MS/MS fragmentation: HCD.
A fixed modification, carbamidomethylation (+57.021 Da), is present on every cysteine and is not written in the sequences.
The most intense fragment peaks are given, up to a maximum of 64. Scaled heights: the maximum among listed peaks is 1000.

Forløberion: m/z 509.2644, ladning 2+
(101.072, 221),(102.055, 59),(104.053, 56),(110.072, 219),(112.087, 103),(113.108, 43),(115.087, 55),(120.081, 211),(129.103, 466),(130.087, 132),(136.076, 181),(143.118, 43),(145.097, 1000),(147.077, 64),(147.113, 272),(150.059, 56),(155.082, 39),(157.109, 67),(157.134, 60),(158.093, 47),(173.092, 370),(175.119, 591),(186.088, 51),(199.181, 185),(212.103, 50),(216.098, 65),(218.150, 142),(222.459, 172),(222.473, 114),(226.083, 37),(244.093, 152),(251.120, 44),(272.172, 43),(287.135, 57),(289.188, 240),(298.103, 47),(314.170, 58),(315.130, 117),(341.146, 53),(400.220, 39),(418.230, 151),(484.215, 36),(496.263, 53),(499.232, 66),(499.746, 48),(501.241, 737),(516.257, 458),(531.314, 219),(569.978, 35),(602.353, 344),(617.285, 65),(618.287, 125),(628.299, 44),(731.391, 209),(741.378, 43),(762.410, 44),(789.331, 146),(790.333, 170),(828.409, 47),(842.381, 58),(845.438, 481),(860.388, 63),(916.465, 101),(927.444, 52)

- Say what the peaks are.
  a2 = 145.097, y8 = 845.438, y1-H2O = 129.103, b2 = 173.092, y6 = 602.353, y1 = 147.113, y3 = 289.188, y5 = 531.314, y7 = 731.391, y4 = 418.230, y2 = 218.150, y1-NH3 = 130.087, internal ANE = 315.130, imm. E = 102.055, internal EAL = 314.170, b3 = 287.135, y8-NH3 = 828.409, b2-H2O = 155.082, y4-H2O = 400.220

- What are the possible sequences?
  TANEALEAAK
Chance of being right: 99%

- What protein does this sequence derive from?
  Succinate--CoA ligase [GDP-forming] subunit beta, mitochondrial (SUCLG2, Q96I99), residues 64 to 73.

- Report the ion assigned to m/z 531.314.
  Ion y5 is the peak at m/z 531.314: the last 5 residues (LEAAK), charge 1+.

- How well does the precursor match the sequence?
  The computed m/z is 509.2642; the error is therefore +0.4 ppm.

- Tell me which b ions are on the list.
  b2 and b3.